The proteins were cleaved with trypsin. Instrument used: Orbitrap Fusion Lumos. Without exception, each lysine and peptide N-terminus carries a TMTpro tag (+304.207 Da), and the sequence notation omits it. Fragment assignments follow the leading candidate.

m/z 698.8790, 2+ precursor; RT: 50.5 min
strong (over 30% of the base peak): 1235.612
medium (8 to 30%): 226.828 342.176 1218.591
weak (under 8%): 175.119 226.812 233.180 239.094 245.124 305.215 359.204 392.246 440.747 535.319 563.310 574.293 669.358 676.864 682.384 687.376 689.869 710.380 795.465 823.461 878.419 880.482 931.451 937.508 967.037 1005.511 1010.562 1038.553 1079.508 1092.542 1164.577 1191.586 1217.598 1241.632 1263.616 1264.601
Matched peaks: 175.119 (y1 +R), 359.204 (y3 +PS), 574.293 (y6 +GGT), 687.376 (y7 +L), 1005.511 (y10 +GNF), 392.246 (b1 +S), 563.310 (b3 +GN), 710.380 (b4 +F), 823.461 (b5 +L), 880.482 (b6 +G), 937.508 (b7 +G), 1038.553 (b8 +T), 245.124 (y2-17), 342.176 (y3-17), 535.319 (a3), 682.384 (a4), 795.465 (a5), 1010.562 (a8), 689.869 (p-18^2+), 305.215 (cleaved tag)
Rank 1: SGNFLGGTPSR
Confidence: near certain, 99%
Molecular formula: C54[13C]7H98N16[15N]2O19
Precursor mass error: +0.2 ppm
Share of listed intensity explained: 29%
Bond coverage: 8 of 10
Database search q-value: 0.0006
Termini: one end was not made by the enzyme
Residues whose order the peaks leave open: G2-N3, P9-S10